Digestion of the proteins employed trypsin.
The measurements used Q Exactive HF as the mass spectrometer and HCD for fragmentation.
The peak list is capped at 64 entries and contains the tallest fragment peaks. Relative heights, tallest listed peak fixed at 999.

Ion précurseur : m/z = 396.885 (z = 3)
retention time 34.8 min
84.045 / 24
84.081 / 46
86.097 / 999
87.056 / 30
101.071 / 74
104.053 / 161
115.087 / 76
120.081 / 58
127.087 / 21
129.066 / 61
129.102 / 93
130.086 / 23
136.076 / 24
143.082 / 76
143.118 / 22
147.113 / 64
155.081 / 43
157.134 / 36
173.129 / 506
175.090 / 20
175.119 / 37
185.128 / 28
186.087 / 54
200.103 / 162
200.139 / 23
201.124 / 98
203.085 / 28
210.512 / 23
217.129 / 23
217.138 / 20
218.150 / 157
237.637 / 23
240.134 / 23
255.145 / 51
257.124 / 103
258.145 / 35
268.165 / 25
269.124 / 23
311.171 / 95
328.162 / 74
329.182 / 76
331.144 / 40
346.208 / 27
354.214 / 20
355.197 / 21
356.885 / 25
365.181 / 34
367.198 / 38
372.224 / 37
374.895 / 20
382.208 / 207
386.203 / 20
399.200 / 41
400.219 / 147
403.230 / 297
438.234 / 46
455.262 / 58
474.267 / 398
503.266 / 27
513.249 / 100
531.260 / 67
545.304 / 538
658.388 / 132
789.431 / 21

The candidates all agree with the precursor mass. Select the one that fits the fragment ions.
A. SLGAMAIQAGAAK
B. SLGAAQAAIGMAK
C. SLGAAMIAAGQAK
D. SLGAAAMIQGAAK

Option C. Count the b and y ions that match: 9 for A, 7 for B, 14 for C and 10 for D.

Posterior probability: 99%
Peak assignments: y1 147.113, y2 218.150, y3 346.208, y4 403.230, y5 474.267, y5^2 237.637, y6 545.304, y7 658.388, y8 789.431, b2 201.124, b3 258.145, b4 329.182, b5 400.219, b6 531.260, y1-H2O 129.102, y1-NH3 130.086, y2-H2O 200.139, y4-NH3 386.203, b3-H2O 240.134, b4-H2O 311.171, b5-H2O 382.208, b6-H2O 513.249, a2 173.129, a5 372.224, a6 503.266, int(AA-CO) 115.087, int(GA) 129.066, int(AA) 143.082, int(IA-CO) 157.134, int(AM-CO) 175.090, int(IA) 185.128, int(GQ) 186.087, int(QA) 200.103, int(AM) 203.085, int(AGQ) 257.124, int(AAGQ) 328.162, int(GAAM) 331.144, immonium Q-NH3 84.045, immonium K-NH3 84.081, immonium L/I 86.097, immonium Q 101.071, immonium M 104.053